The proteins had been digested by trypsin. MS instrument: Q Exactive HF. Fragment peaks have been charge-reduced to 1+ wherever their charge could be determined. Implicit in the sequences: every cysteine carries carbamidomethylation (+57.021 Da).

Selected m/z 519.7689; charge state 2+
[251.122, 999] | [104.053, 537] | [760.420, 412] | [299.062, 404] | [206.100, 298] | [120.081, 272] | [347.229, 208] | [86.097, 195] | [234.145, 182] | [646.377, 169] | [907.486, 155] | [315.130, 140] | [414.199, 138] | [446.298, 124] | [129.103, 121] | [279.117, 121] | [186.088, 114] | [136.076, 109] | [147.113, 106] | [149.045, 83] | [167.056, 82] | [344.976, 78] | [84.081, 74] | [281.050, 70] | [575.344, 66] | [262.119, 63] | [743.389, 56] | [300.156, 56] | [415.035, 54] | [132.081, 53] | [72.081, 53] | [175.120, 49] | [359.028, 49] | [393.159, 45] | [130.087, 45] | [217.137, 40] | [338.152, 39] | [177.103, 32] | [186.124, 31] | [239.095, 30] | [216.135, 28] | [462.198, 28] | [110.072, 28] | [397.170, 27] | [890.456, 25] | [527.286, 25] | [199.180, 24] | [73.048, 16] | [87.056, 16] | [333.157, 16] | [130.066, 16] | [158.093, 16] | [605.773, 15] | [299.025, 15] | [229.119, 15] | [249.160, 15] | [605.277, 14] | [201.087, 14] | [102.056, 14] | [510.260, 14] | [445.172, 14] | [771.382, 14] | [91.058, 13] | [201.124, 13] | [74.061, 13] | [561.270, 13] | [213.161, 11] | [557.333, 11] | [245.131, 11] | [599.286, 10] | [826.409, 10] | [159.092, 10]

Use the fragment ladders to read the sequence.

Precursor m/z 519.7689, charge 2+, neutral mass 1037.523 Da.

y ladder from the C-terminus, baseline water + proton = 19.018:
y1 147.113: +128.095 = K
y2 234.145: +87.032 = S
y3 347.229: +113.084 = L/I
y4 446.298: +99.069 = V
y5 575.344: +129.046 = E
y6 646.377: +71.033 = A
y7 760.420: +114.043 = N
y8 907.486: +147.066 = F
Last y ion to whole peptide (MH+): 131.04 = M

b series, N-terminal end first, starting from the mass of a proton (1.007):
b2 279.117: +278.110 = a gap that could be D + Y, or F + M
b3 393.159: +114.042 = N

The peptide assignment is MFNAEVLSK, for which the calculated mass is 1037.522 Da. The steps do not tell L from I, so the letters chosen there are not shown by the ladders.

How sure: 99%
Annotated peaks:
251.122	a(2)
104.053	immonium M
760.420	y(7)
120.081	immonium F
347.229	y(3)
86.097	immonium L/I
234.145	y(2)
646.377	y(6)
907.486	y(8)
315.130	int NAE
414.199	int NAEV
446.298	y(4)
129.103	y(1)-18
279.117	b(2)
186.088	int NA
147.113	y(1)
84.081	immonium K-17
575.344	y(5)
262.119	int FN
743.389	y(7)-17
300.156	int AEV
72.081	immonium V
393.159	b(3)
130.087	y(1)-17
216.135	y(2)-18
462.198	int FNAE
890.456	y(8)-17
87.056	immonium N
333.157	int FNA
158.093	int NA-28
229.119	int EV
201.087	int AE
102.056	immonium E
201.124	int LS
213.161	int VL
557.333	y(5)-18